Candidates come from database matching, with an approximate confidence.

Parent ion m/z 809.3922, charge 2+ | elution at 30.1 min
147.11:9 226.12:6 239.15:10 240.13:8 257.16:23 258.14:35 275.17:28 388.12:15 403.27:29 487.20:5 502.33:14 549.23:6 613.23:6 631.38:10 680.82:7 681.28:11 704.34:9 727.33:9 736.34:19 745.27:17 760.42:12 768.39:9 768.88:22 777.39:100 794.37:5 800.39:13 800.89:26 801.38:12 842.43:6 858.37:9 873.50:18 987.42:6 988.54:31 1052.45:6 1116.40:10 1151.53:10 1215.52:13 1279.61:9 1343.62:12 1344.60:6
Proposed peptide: [Gln->pyro-Glu]-QEM[Oxidation]NKDLEEVKQK (almost certain, 99%)
Molecular formula: C67H112N18O26S
Monoisotopic mass: 1616.7716 Da
Intensity explained: 79%
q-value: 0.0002
Organism: Mus musculus
Precursor neutral mass: 1616.770 Da
Order not fixed by the main ion series: Q1-M3, N4-K5
What each peak is: 777.39 precursor-64^2, 258.14 y2-17, 988.54 y8, 403.27 y3, 275.17 y2, 800.89 precursor-17^2, 257.16 y2-18, 736.34 b12^2, 873.50 y7, 388.12 b3, 502.33 y4, 800.39 precursor-18^2, 1215.52 b10, 1343.62 b11, 760.42 y6, 681.28 b6-64, 631.38 y5, 1151.53 b10-64, 727.33 b12-18^2, 858.37 b7, 147.11 y1, 1279.61 b11-64, 1052.45 b9-64, 987.42 b8, 613.23 b5-17, 487.20 int(DLEE), 794.37 b7-64

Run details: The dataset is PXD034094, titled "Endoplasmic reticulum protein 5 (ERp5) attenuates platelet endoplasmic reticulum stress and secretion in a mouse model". Source organism: Mus musculus. Enzymatic digestion was performed using trypsin. Data were collected with HCD fragmentation on Q Exactive HF.